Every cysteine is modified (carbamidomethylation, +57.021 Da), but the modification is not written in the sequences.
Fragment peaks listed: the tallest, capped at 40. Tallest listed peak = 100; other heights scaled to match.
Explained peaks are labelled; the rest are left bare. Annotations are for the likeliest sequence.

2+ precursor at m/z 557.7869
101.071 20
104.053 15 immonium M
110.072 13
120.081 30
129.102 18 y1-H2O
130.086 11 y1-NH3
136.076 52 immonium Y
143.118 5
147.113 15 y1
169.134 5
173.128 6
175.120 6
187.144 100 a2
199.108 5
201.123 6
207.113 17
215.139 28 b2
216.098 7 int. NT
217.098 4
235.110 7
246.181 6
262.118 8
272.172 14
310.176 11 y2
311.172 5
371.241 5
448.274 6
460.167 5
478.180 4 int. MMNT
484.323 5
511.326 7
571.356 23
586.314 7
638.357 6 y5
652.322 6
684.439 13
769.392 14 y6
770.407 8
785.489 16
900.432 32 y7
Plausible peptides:
1) TLMMNTLYK [99%]
Modifications: none; Elemental formula: C49H83N11O14S2; Calculated monoisotopic mass: 1113.5562 Da; Error: +2.7 ppm; Share of listed intensity explained: 55%; Species: Homo sapiens; Residues whose order the peaks leave open: T1-L2, N5-L7

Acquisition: The analysed material came from Homo sapiens. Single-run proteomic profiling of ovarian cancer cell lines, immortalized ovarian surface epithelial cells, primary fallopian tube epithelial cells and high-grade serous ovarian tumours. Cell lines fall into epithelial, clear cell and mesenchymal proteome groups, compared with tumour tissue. Experimental condition: material: cell line; strain: A2780CP70. The proteins were cleaved with trypsin. Ions fragmented via HCD.